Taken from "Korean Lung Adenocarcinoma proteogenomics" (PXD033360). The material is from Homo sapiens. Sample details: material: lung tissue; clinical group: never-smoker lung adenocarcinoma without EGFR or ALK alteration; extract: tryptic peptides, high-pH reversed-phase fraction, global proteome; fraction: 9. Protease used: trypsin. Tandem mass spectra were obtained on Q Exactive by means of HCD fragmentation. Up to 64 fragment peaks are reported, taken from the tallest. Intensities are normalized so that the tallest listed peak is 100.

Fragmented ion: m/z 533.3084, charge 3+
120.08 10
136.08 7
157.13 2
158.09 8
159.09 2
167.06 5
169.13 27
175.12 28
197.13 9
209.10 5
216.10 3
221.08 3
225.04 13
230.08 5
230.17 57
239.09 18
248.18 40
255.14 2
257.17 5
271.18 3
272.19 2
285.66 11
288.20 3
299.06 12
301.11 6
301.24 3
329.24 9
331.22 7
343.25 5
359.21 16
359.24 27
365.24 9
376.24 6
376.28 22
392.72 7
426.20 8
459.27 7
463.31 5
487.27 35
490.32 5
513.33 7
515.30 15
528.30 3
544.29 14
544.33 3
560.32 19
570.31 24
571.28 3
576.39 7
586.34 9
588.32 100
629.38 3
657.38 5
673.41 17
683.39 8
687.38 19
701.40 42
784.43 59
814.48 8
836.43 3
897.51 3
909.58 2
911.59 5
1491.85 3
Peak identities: y1 +R 175.12, y2 +L 288.20, y3 +A 359.24, y6 +VND 687.38, y7 +P 784.43, y7^2 392.72, y8 +L 897.51, b1 +(tmt)-E 359.21, b2 +Q 487.27, b3 +T 588.32, b4 +L 701.40, b5 +L 814.48, y1-17 158.09, y2-17 271.18, y5-17 571.28, b3-18 570.31, b4-18 683.39, a1 331.22, a2 459.27, a3 560.32, a4 673.41, int. PV-28 169.13, int. PV 197.13, int. ND 230.08, int. NDA 301.11, int. PVND 426.20, cleaved tag 230.17
Putative IDs: {"(tmt)-EQTLLPVNDALR": "99%"}
Modifications: a TMT 6/10/11-plex tag on the N-terminus; Elemental formula: C67[13C]4H121N18[15N]O22; Monoisotopic mass: 1596.9038 Da; Error: -0.3 ppm; Explained intensity: 66%; Bond coverage: 9 of 11; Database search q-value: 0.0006; Protein's organism: Homo sapiens; Neutral mass: 1596.903 Da